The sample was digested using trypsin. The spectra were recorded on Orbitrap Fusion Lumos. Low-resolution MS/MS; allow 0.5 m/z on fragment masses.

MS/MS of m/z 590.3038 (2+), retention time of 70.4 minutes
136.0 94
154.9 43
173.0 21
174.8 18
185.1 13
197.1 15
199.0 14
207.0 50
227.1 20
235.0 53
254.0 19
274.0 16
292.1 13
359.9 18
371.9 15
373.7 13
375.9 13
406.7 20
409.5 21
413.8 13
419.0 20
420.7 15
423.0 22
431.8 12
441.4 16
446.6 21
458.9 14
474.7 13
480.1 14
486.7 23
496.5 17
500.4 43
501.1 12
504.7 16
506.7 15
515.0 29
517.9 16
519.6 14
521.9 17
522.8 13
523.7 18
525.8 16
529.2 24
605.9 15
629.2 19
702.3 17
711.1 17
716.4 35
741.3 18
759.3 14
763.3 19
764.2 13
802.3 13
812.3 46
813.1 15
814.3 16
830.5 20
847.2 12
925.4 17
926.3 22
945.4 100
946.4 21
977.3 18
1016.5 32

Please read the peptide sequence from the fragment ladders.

A neutral mass of 1178.593 Da follows from the precursor at m/z 590.3038 with charge 2+.

Reading the y ions from the C-terminus, with water plus a proton (19.018) as the start:
y2 274.0: +255.0 = a mass that would fit R + V
y4 500.4: +226.4 = a mass that would fit E + P, or L/I + L/I
y5 629.2: +128.8 = E
y6 716.4: +87.2 = S
y7 830.5: +114.1 = N
y8 945.4: +114.9 = D
y9 1016.5: +71.1 = A
What remains between the final y ion and the whole peptide (MH+)? 163.1 = Y

From these steps alone: YADNSE<gap 226.4><gap 255.0>.

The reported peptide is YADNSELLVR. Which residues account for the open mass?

LL accounts for the 226.4 gap (calc. 226.168).
VR accounts for the 255.0 gap (calc. 255.170).
Whole peptide: calculated 1178.593 Da, measured 1178.593.

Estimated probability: 99%
Marked peaks: y8 at 945.4 | b2 at 235.0 | a2 at 207.0 | y4 at 500.4 | y6 at 716.4 | y9 at 1016.5 | y8 iso1 at 946.4 | y7 at 830.5 | y5 at 629.2 | y2 at 274.0